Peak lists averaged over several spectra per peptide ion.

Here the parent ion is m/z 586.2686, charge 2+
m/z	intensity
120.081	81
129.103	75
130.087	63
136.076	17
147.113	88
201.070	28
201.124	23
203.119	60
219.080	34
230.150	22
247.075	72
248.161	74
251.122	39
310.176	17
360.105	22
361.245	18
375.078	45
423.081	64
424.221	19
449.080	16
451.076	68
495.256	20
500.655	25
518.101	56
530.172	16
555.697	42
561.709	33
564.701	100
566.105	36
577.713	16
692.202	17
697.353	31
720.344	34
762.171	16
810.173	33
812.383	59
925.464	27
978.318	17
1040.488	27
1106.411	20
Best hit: MDIDTTANYK (0.99)
Modifications: none | Monoisotopic mass: 1170.5227 Da | Explained intensity: 35% | Bonds covered: 8 of 9 | From protein: Outer membrane protein W (ompW, P0A915) | Location: 178-187 | Taxon: Escherichia coli | Order not shown by the fragments: none
Marked peaks:
120.081	81	?
129.103	75	y(1)-H2O
130.087	63	y(1)-NH3
136.076	17	immonium Y
147.113	88	y(1)
201.070	28	?
201.124	23	?
203.119	60	?
219.080	34	a(2)
230.150	22	?
247.075	72	b(2)
248.161	74	?
251.122	39	?
310.176	17	y(2)
360.105	22	?
361.245	18	?
375.078	45	?
423.081	64	?
424.221	19	y(3)
449.080	16	?
451.076	68	?
495.256	20	y(4)
500.655	25	?
518.101	56	?
530.172	16	?
555.697	42	?
561.709	33	?
564.701	100	?
566.105	36	?
577.713	16	?
692.202	17	?
697.353	31	y(6)
720.344	34	?
762.171	16	?
810.173	33	?
812.383	59	y(7)
925.464	27	y(8)
978.318	17	?
1040.488	27	y(9)
1106.411	20	?

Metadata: Sample species: Escherichia coli. Dissociation method: HCD.